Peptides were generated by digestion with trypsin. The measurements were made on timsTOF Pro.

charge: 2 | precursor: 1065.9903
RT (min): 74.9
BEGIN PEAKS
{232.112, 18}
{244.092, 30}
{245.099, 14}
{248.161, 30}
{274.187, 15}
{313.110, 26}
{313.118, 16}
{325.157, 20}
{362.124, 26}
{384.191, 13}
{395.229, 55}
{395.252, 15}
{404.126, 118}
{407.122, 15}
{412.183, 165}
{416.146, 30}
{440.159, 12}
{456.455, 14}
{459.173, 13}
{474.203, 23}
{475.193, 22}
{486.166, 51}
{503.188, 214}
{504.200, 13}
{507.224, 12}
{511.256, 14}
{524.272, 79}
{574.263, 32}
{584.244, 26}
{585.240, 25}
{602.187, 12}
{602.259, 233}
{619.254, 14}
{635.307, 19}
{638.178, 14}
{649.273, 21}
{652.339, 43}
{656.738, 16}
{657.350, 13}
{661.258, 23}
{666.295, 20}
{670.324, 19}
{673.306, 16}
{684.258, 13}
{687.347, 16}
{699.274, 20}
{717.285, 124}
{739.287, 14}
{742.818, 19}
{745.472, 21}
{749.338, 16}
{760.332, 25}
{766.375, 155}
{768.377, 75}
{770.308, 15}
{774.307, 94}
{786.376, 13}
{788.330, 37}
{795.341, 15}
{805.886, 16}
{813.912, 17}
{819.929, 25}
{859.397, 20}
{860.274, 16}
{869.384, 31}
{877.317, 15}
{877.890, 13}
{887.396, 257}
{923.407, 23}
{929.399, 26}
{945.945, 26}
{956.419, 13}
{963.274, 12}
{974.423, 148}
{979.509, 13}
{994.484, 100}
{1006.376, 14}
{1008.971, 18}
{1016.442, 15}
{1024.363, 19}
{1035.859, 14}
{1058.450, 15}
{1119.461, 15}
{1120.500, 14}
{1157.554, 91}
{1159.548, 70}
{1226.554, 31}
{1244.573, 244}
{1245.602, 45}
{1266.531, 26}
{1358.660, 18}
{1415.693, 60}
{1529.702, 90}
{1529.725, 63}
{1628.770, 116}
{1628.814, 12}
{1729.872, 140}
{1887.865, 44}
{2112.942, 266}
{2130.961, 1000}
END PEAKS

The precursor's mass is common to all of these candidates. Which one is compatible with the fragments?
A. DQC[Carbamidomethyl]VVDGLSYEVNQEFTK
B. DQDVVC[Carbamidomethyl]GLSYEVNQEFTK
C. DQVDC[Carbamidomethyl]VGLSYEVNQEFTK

Choose A, DQC[Carbamidomethyl]VVDGLSYEVNQEFTK.

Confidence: 0.99
Fragment annotation: 248.16 (y2); 395.23 (y3); 524.27 (y4); 652.34 (y5); 766.38 (y6); 994.48 (y8); 1157.55 (y9); 1244.57 (y10); 1529.70 (y13); 1628.77 (y14); 1887.87 (y16); 244.09 (b2); 404.13 (b3); 503.19 (b4); 602.26 (b5); 717.29 (b6); 774.31 (b7); 887.40 (b8); 974.42 (b9); 1266.53 (b11); 635.31 (y5-NH3); 749.34 (y6-NH3); 1226.55 (y10-H2O); 670.32 (y11-H2O(2+)); 805.89 (y14-H2O(2+)); 486.17 (b4-NH3); 584.24 (b5-H2O); 585.24 (b5-NH3); 699.27 (b6-H2O); 869.38 (b8-H2O); 956.42 (b9-H2O); 1119.46 (b10-H2O); 475.19 (a4); 574.26 (a5); 859.40 (a8); 2130.96 (p); 474.20 (int C[Carbamidomethyl]VVD)